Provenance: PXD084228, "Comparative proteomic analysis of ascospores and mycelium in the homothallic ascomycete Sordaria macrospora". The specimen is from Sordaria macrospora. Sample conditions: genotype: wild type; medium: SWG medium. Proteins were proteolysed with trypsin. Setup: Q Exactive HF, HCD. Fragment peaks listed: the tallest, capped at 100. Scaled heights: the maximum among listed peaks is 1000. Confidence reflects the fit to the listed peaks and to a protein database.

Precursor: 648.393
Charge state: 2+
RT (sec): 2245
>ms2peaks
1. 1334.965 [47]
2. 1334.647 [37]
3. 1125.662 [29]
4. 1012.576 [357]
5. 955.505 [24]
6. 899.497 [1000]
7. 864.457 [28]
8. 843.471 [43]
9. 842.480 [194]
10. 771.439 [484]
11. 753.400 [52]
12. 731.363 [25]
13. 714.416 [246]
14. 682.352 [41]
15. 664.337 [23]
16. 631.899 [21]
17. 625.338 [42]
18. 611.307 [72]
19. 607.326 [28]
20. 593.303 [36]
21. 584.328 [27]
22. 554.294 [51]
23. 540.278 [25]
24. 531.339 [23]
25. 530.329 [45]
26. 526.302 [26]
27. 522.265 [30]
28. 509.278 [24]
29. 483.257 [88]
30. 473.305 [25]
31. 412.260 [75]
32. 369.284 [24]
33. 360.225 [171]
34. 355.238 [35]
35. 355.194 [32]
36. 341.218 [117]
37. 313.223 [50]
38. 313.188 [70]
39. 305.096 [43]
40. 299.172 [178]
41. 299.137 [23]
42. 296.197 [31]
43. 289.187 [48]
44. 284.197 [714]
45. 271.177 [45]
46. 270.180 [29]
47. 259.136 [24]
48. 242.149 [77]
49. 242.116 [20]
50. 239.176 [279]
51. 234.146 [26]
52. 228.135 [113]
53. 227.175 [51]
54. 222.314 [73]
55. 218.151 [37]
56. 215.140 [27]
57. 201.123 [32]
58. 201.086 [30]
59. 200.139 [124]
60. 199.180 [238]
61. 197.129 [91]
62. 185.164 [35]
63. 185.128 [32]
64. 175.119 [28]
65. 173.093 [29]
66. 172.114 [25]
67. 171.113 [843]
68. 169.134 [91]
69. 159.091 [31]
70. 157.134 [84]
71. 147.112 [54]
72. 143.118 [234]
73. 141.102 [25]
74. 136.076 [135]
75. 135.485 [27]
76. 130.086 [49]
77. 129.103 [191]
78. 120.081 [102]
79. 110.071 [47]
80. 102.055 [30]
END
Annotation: 129.103: y1-H2O+ | 130.086: y1-NH3+ | 143.118: a2+ | 147.112: y1+ | 157.134: internal-AI-CO | 171.113: b2+ | 185.128: internal-AI | 199.180: internal-II-CO | 200.139: y2-H2O+ | 201.123: y2-NH3+ | 218.151: y2+ | 227.175: internal-II | 242.116: internal-GPS | 242.149: internal-IGA | 271.177: y3-H2O+ | 284.197: b3+ | 289.187: y3+ | 299.137: internal-GPSG | 299.172: internal-IGAG | 313.188: internal-GLAA | 360.225: y4+ | 473.305: y5+ | 530.329: y6+ | 714.416: y8+ | 771.439: y9+ | 842.480: y10+ | 899.497: y11+ | 1012.576: y12+ | 1125.662: y13+
Assignment: VAIIGAGPSGLAAAK (confident)
Molecular formula: C58H102N16O17
Monoisotopic mass: 1294.7609 Da
Bonds covered: 12 of 14
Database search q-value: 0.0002
Protein match: Thiol-specific monooxygenase (SMACR_02604, A0A8S9A3D5)
Precursor neutral mass: 1294.771 Da
Stretches of unproven order: V1-A2, P8-S9